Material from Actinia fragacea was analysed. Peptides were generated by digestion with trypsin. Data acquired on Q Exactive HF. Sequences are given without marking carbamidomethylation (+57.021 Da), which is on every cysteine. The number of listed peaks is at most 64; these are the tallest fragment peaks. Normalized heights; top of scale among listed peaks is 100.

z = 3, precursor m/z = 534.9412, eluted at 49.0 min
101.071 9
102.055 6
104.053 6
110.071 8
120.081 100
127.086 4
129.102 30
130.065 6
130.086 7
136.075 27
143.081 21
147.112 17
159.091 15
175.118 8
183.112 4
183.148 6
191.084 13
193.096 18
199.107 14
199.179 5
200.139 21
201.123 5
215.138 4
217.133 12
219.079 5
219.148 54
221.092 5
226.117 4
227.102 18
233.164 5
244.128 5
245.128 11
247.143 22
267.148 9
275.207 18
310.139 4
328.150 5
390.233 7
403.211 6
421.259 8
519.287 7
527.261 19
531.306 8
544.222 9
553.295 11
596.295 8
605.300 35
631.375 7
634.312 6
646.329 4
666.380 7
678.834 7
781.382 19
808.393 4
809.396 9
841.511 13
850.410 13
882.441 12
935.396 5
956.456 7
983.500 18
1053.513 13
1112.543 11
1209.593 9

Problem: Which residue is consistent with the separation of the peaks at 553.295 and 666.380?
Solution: For a gap of 113.085, the match is leucine or isoleucine (L/I), with residue mass 113.084.

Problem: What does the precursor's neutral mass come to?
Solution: It is 1601.802 Da, since (m/z − 1.00728) × 3 gives that value.

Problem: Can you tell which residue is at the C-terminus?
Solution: The residue is lysine (K).

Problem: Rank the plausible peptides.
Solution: VFFPETTDIYDKK
Certainty: 99%

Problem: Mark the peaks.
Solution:
102.055  imm. E
120.081  imm. F
129.102  y1-H2O
130.086  y1-NH3
136.075  imm. Y
147.112  y1
199.107  PE-CO internal
217.133  FP-CO internal
219.148  a2
227.102  PE internal
244.128  DK internal
245.128  FP internal
247.143  b2
275.207  y2
310.139  PET-H2O internal
328.150  PET internal
390.233  y3
544.222  PETTD internal
553.295  y4
596.295  y10-H2O++
605.300  y10++
666.380  y5
678.834  y11++
983.500  y8
1112.543  y9
1209.593  y10
Probable second peptide in the scan: SMQGFPFYDKPMR, 3+, precursor 535.25. Ions: y1 175.118, b2 219.079, y3 403.211, y4 531.306, y5 646.329, y6 809.396, y7 956.456, y8 1053.513